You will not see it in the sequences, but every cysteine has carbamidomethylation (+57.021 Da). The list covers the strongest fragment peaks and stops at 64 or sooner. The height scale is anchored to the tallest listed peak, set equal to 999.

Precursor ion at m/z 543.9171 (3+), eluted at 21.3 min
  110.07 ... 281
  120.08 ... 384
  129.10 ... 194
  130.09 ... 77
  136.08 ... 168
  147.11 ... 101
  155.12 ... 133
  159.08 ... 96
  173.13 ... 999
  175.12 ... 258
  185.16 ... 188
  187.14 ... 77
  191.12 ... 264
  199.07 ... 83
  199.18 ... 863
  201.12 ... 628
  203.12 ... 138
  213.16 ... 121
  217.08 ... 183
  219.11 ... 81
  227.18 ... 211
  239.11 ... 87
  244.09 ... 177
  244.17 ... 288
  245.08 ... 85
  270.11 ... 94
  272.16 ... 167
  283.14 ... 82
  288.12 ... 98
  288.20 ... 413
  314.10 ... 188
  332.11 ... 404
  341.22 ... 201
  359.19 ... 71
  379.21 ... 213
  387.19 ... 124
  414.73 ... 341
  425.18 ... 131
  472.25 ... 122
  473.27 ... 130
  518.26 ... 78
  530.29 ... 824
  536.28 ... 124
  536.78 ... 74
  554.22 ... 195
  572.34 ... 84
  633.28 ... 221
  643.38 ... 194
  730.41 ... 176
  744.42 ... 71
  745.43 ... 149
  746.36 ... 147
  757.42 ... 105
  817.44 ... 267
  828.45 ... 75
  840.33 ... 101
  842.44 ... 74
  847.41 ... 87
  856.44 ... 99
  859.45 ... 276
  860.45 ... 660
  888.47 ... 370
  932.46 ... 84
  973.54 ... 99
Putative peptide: HTDAEQTTLDDDLR
Confidence: very likely
PTMs: none
Chemical formula: C65H104N20O29
Calculated monoisotopic mass: 1628.7278 Da
Explained intensity: 14%
Fragment assignments: 175.12 is y1, 288.20 is y2, 518.26 is y4, 633.28 is y5, 746.36 is y6, 847.41 is y7, 239.11 is b2, 425.18 is b4, 554.22 is b5, 110.07 is imm H

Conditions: Enzyme used for proteolysis: trypsin. Spectra were recorded on Q Exactive using HCD fragmentation.